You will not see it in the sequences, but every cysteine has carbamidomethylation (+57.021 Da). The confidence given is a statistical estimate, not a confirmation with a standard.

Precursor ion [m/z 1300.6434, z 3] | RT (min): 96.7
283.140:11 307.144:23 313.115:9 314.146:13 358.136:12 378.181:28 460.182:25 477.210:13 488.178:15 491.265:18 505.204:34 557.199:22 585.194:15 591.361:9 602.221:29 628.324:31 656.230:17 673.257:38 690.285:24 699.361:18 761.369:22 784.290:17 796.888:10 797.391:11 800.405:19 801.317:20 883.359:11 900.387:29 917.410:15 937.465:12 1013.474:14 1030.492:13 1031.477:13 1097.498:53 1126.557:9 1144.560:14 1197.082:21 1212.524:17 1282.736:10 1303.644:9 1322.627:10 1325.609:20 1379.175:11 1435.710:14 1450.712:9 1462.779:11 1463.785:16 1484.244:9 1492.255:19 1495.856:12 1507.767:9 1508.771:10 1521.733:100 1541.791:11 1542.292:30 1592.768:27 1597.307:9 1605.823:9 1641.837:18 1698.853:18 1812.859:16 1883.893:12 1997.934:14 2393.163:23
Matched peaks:
m/z 283.14: internal-PGQ
m/z 307.14: y2+
m/z 314.15: internal-NAQ
m/z 358.14: b4+
m/z 378.18: y3+
m/z 477.21: a5+
m/z 488.18: b5-NH3+
m/z 491.27: y4+
m/z 505.20: b5+
m/z 602.22: b6-NH3+
m/z 628.32: y5+
m/z 673.26: b7-NH3+
m/z 690.29: b7+
m/z 699.36: y6+
m/z 761.37: y13++
m/z 796.89: y14++
m/z 797.39: y14++ 13C
m/z 800.41: y7+
m/z 801.32: b8-NH3+
m/z 900.39: b9-NH3+
m/z 917.41: b9+
m/z 937.47: y8+
m/z 1013.47: b10-NH3+
m/z 1030.49: b10+
m/z 1097.50: y9+
m/z 1126.56: b11-NH3+
m/z 1197.08: y22++
m/z 1212.52: y10+
m/z 1322.63: y24++
m/z 1325.61: y11+
m/z 1379.18: y25++
m/z 1435.71: y26++
m/z 1492.26: y27++
m/z 1507.77: b14+
m/z 1508.77: b14+ 13C
m/z 1521.73: y13+
m/z 1541.79: y28++
m/z 1542.29: y28++ 13C
m/z 1592.77: y14+
m/z 1597.31: y29-NH3++
m/z 1605.82: y29++
m/z 1812.86: y16+
m/z 1883.89: y17+
m/z 1997.93: y18+
m/z 2393.16: y22+
Leading candidate: GADNFNAQVIILNHPGQINAGYAPVLDCHTAHIACK
Match probability: 0.99
PTMs: only the fixed ones | Molecular formula: C170H263N51O51S2 | Error: +2.3 ppm | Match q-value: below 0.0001 | Residues whose order the peaks leave open: G1-N4, N6-A7, N13-H14, P15-I18, G21-Y22, P24-V25, C35-K36

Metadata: The sample was obtained from Dicentrarchus labrax. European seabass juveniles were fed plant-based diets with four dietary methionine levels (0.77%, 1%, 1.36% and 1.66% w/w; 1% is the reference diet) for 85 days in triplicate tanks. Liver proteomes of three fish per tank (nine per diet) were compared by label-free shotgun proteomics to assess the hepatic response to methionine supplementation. Conditions of this sample: material: liver; time: 85 days of feeding. Peptides were produced with trypsin as the protease. Instrument: Q Exactive.